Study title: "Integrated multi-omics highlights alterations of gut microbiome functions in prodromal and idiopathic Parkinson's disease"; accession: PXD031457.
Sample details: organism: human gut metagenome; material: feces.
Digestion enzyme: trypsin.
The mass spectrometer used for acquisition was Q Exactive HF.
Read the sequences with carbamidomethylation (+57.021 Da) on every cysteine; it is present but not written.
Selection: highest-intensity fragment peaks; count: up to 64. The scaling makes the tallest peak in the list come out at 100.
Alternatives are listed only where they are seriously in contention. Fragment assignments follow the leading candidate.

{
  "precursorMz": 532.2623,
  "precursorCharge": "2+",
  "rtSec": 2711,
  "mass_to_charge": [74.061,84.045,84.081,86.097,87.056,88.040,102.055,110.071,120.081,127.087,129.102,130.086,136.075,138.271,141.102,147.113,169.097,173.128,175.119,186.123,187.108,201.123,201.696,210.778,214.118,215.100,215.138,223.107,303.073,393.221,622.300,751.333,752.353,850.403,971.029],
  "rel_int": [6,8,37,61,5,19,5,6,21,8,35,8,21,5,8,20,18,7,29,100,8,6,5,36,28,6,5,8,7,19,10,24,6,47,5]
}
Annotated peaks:
ion	m/z
y1 +R	175.119
y3 +FA	393.221
y5 +ND	622.300
y6 +E	751.333
y7 +V	850.403
b2 +NV	214.118
a1	87.056
a2	186.123
imm. E-18	84.045
imm. D	88.040
imm. E	102.055
imm. F	120.081
Candidate: NVVENDFAR (0.99)
PTMs: none
Molecular formula: C45H70N14O16
Error: +0.6 ppm
Intensity explained: 49%
Bonds covered: 5 of 8
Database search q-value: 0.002
Order not shown by the fragments: N1-V2, N5-D6, F7-A8